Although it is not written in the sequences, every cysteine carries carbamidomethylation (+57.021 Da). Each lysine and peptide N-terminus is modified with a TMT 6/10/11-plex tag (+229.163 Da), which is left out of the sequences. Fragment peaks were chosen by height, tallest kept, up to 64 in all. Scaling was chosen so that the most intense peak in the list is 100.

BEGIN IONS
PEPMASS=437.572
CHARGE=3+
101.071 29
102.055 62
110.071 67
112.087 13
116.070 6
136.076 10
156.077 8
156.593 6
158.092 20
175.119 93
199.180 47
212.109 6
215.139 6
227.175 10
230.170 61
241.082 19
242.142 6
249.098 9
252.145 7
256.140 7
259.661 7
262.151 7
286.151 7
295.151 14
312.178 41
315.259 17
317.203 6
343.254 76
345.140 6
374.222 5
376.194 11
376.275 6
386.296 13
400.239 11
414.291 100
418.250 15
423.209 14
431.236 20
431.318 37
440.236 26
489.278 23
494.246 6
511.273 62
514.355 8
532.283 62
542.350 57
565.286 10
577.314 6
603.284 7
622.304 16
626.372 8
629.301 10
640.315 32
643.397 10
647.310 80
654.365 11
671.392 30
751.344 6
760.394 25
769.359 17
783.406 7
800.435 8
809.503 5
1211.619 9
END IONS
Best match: LAQEEAQHR
Certainty: near certain
PTMs: only the fixed ones
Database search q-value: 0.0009
Precursor neutral mass: 1309.694 Da
Order not fixed by the main ion series: none
Marked peaks: 101.07: Q immonium, 102.06: E immonium, 110.07: H immonium, 112.09: R-NH3 immonium, 156.59: y(2)++, 158.09: y(1)-NH3, 175.12: y(1), 212.11: y(3)-NH3++, 230.17: cleaved tag, 256.14: y(4)++, 295.15: y(2)-NH3, 312.18: y(2), 315.26: a(1), 343.25: b(1), 386.30: a(2), 414.29: b(2), 423.21: y(3)-NH3, 440.24: y(3), 494.25: y(4)-NH3, 511.27: y(4), 514.36: a(3), 542.35: b(3), 622.30: y(5)-H2O, 640.32: y(5), 643.40: a(4), 654.37: b(4)-NH3, 671.39: b(4), 751.34: y(6)-H2O, 769.36: y(6), 783.41: b(5)-NH3, 800.44: b(5)

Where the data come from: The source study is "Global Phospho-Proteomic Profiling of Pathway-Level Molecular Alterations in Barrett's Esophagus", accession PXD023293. Sample source (organism): Homo sapiens. The sample: material: esophageal biopsy; multiplexed: Barrett's esophagus, paired adjacent normal and non-Barrett's control biopsies. For digestion, trypsin was used. Data acquired on Q Exactive HF-X. The peak lists were processed by MaxQuant, which moves fragments of known charge to their 1+ m/z.